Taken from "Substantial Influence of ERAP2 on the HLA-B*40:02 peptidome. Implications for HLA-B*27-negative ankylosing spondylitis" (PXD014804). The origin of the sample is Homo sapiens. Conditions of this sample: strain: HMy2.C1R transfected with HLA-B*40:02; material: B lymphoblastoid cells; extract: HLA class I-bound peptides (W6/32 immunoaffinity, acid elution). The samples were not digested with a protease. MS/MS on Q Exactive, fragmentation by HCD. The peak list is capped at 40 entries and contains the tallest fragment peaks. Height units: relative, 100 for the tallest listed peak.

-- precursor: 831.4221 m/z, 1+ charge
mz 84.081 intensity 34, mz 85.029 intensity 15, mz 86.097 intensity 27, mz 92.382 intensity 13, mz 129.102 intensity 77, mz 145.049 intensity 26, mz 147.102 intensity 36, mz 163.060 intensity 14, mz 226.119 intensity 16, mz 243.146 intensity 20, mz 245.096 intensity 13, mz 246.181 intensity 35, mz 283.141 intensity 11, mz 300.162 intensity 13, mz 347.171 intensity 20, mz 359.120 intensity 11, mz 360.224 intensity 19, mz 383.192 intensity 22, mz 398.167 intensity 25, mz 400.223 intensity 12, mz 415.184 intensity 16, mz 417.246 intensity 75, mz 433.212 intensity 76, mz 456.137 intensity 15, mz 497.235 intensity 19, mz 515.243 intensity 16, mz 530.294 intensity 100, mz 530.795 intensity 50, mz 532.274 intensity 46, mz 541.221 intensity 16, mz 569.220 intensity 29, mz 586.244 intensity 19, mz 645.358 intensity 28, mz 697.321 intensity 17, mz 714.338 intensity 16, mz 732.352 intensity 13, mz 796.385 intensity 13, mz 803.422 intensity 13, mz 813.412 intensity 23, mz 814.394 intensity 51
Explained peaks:
246.181: y2 +KV
360.224: y3 +N
417.246: y4 +G
532.274: y5 +D
645.358: y6 +I
415.184: b4
586.244: b6 +GN
714.338: b7 +K
400.223: y4-NH3
515.243: y5-NH3
569.220: b6-NH3
697.321: b7-NH3
813.412: parent-H2O
814.394: parent-NH3
84.081: imm. K-NH3
86.097: imm. L/I
Top candidate: GEIDGNKV
Confidence in the match: 0.99
Modifications: none | Formula: C34H58N10O14 | Calculated monoisotopic mass: 830.4134 Da | Residues the ladder does not order: G1-E2